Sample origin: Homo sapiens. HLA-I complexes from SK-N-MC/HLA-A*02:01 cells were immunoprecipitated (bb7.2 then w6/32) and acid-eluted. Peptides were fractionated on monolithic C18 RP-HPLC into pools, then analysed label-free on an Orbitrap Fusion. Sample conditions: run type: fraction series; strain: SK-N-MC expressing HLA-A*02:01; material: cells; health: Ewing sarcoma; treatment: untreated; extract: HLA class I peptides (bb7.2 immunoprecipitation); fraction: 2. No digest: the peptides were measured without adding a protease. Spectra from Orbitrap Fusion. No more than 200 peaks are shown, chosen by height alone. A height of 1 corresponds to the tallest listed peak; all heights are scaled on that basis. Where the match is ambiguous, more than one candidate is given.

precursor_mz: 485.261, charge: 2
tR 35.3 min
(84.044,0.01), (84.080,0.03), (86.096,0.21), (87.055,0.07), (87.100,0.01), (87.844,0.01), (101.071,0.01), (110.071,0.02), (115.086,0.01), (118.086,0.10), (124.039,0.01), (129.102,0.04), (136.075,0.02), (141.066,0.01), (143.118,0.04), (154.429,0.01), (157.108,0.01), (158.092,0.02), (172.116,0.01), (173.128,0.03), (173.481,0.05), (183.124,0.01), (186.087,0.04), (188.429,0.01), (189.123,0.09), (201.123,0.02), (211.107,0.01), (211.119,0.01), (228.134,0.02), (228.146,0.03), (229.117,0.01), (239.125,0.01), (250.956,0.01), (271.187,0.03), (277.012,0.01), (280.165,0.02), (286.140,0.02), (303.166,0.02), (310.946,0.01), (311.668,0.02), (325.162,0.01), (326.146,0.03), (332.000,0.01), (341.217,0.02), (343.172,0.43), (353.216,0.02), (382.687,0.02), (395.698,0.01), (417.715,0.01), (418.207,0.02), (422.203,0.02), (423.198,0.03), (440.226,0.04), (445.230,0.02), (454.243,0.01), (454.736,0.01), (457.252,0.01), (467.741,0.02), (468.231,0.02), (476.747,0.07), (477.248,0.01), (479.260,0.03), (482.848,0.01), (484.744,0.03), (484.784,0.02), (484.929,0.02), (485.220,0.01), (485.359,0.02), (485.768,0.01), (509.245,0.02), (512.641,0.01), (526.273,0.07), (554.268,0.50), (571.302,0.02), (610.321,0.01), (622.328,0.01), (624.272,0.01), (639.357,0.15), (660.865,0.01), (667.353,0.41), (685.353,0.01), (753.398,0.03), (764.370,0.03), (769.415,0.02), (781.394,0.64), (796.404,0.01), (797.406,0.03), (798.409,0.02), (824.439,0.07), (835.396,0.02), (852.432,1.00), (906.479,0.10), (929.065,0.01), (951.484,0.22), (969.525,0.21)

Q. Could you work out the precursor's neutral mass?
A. Subtract 1.00728 from the m/z and multiply the result by 2: 968.507 Da.

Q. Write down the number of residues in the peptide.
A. A total of 9 residues.

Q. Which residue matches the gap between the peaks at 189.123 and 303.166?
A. Peak-to-peak difference 114.043; matches asparagine (N), residue mass 114.043.

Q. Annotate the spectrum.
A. imm(L/I) at 86.10; imm(N) at 87.06; imm(L/I) M+1 at 87.10; y1 at 118.09; internal NA-CO at 158.09; internal NA at 186.09; y2 at 189.12; b2-NH3 at 211.12; internal NL at 228.13; b2 at 228.15; y3-NH3 at 286.14; y3 at 303.17; b3-H2O at 325.16; b3-NH3 at 326.15; b3 at 343.17; b7-NH3++ at 382.69; b8-H2O++ at 417.72; b8-NH3++ at 418.21; b4-NH3 at 423.20; b4 at 440.23; parent-NH3++ at 476.75; parent-NH3++ M+1 at 477.25; a5 at 526.27; b5 at 554.27; y6-NH3 at 610.32; a6 at 639.36; b6 at 667.35; a7 at 753.40; b7-NH3 at 764.37; b7 at 781.39; a8 at 824.44; b8 at 852.43

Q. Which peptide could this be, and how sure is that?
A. RADPNLNAV
Reliability: confident

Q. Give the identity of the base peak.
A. Peak m/z 852.432 -> b8: the first 8 residues (RADPNLNA), charge 1+.

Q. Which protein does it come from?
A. Deubiquitinase MYSM1 (MYSM1, Q5VVJ2), residues 204 to 212.

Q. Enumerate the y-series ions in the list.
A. y1, y2 and y3.